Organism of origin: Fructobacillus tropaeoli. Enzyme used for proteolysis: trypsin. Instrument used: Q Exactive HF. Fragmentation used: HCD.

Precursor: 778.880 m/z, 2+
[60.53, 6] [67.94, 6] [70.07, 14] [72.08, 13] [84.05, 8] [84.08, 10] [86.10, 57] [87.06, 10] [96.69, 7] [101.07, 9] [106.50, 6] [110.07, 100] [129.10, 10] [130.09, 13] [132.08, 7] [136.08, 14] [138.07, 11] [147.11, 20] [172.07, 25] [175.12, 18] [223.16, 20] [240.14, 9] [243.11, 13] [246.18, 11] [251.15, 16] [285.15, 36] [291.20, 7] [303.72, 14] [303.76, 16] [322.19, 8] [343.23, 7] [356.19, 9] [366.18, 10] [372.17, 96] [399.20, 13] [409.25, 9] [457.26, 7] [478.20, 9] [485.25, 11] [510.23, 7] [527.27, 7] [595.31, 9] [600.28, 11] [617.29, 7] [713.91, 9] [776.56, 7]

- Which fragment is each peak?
  imm(P) at 70.07 | imm(V) at 72.08 | imm(K-NH3) at 84.08 | imm(L/I) at 86.10 | imm(H) at 110.07 | y1-H2O at 129.10 | y1-NH3 at 130.09 | imm(Y) at 136.08 | y1 at 147.11 | int HI-CO at 223.16 | y2 at 246.18 | int HI at 251.15 | int AHI at 322.19 | int HID at 366.18 | b3 at 372.17 | y3 at 409.25 | a4 at 457.26 | b4 at 485.25 | y5 at 595.31 | b5 at 600.28

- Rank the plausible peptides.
  YAHIDAPGHADYVK - very strong

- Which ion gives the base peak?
  m/z: 110.07 | Ion: imm(H) | Description: the immonium ion of histidine

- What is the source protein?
  Elongation factor Tu (tuf, A0A3F3H228), residues 77 to 90.

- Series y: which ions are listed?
  y1, y2, y3 and y5.

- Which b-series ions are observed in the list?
  b3, b4 and b5.